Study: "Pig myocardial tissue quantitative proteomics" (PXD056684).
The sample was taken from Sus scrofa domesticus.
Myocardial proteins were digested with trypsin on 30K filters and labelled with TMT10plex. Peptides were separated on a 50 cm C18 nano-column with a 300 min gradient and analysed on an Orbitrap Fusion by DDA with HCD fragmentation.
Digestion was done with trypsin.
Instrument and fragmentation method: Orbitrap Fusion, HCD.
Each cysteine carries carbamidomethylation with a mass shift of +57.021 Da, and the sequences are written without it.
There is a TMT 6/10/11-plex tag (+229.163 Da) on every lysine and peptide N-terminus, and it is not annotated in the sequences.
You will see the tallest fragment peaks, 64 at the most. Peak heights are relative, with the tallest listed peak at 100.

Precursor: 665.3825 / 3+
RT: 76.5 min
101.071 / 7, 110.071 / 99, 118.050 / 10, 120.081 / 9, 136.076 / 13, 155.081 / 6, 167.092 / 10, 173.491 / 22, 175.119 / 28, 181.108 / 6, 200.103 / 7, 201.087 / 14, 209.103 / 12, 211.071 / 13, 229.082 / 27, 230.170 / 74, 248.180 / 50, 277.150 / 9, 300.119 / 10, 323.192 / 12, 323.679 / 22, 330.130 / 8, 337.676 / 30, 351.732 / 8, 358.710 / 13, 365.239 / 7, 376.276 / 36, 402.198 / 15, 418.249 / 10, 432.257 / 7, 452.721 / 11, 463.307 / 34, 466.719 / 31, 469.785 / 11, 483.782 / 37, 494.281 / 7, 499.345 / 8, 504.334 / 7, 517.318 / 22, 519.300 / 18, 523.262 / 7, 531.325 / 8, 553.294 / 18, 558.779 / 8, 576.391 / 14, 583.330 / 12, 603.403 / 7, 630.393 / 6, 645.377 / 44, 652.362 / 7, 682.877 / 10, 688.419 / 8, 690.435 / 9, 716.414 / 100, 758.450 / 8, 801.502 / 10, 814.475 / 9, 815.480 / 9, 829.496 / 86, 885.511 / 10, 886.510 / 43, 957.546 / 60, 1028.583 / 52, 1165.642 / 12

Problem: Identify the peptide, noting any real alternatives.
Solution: STVQALHAAGAQVVAVSR (0.99)

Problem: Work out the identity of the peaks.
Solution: y1 175.119, y4 432.257, y5 531.325, y6 630.393, y7 758.450, y9 886.510, y10 957.546, y11 1028.583, b2 418.249, b3 517.318, b4 645.377, b5 716.414, b6 829.496, b7^2+ 483.782, b8^2+ 519.300, b10 1165.642, b10^2+ 583.330, b12^2+ 682.877, a5 688.419, a6 801.502, internal-HA-CO 181.108, internal-QA 200.103, internal-HA 209.103, immonium Q 101.071, immonium H 110.071, cleaved tag 230.170

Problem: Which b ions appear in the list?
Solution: b2, b3, b4, b5, b6, b7, b8, b10 and b12.